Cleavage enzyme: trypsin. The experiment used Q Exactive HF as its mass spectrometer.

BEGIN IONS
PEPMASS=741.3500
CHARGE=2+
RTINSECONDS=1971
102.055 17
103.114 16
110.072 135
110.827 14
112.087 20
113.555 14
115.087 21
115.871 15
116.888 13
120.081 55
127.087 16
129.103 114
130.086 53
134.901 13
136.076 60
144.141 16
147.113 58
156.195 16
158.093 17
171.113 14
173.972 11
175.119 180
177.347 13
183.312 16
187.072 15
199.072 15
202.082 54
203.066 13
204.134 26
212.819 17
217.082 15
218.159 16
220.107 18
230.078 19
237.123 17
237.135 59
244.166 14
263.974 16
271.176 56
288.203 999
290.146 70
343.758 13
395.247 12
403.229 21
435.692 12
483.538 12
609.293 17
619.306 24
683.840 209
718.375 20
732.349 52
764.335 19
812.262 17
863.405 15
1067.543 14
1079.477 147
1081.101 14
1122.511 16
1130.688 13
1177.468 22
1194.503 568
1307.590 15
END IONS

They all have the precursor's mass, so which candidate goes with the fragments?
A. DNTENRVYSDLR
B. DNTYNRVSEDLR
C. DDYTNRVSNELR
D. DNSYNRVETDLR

Option B: DNTYNRVSEDLR. Counting the matched b and y ions gives 8 for A, 12 for B, 5 for C and 8 for D.

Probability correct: 99%
Labelled peaks:
m/z 102.055: imm(E)
m/z 112.087: imm(R-NH3)
m/z 136.076: imm(Y)
m/z 158.093: y1-NH3
m/z 175.119: y1
m/z 199.072: int(SE-H2O)
m/z 202.082: a2
m/z 217.082: int(SE)
m/z 230.078: b2
m/z 271.176: y2-NH3
m/z 288.203: y2
m/z 403.229: y3
m/z 619.306: y5
m/z 683.840: y11(2+)
m/z 718.375: y6
m/z 732.349: precursor-H2O(2+)
m/z 764.335: b6
m/z 863.405: b7
m/z 1079.477: b9
m/z 1177.468: b10-NH3
m/z 1194.503: b10
m/z 1307.590: b11